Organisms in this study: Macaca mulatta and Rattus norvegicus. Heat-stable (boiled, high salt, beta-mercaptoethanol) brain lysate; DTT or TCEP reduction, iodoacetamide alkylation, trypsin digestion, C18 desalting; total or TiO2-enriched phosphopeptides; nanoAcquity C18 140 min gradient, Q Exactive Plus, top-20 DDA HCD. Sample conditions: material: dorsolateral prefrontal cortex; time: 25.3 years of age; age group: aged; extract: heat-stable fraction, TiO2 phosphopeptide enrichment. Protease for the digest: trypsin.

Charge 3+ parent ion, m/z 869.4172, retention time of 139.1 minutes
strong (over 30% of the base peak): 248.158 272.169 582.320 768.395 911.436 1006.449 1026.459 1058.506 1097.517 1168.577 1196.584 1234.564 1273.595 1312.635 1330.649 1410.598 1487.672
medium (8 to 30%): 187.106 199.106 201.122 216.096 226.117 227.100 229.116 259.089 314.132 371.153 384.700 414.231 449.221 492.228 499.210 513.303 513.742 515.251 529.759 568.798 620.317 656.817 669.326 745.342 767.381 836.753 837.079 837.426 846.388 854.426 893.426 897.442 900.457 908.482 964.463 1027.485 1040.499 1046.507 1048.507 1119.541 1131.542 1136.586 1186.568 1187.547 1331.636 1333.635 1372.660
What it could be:
  KLGDVS[Phospho]PTQIDVSQFGSFKEDTK (fairly high, 95%)
Chemical formula: C111H177N28O42P
Calculated mass: 2605.2313 Da
Mass error: -0.6 ppm
Share of listed intensity explained: 50%
Backbone bonds with an ion: 14 of 22
Precursor neutral mass: 2605.230 Da
Fragment matches: 248.158 y(2) | 492.228 y(4) | 620.317 y(5) | 767.381 y(6) | 854.426 y(7) | 911.436 y(8) | 1058.506 y(9) | 529.759 y(9)^2 | 1186.568 y(10) | 1273.595 y(11) | 1372.660 y(12) | 1487.672 y(13) | 414.231 b(4) | 513.303 b(5) | 1006.449 b(9) | 1119.541 b(10) | 1234.564 b(11) | 1333.635 b(12) | 893.426 y(8)-18 | 1040.499 y(9)-18 | 1168.577 y(10)-18 | 199.106 b(4)-17^2 | 582.320 b(6)-98 | 908.482 b(9)-98 | 1136.586 b(11)-98 | 568.798 b(11)-98^2 | 836.753 prec-98^3 | 187.106 internal-VS | 201.122 internal-ID-28 | 216.096 internal-SQ | 229.116 internal-ID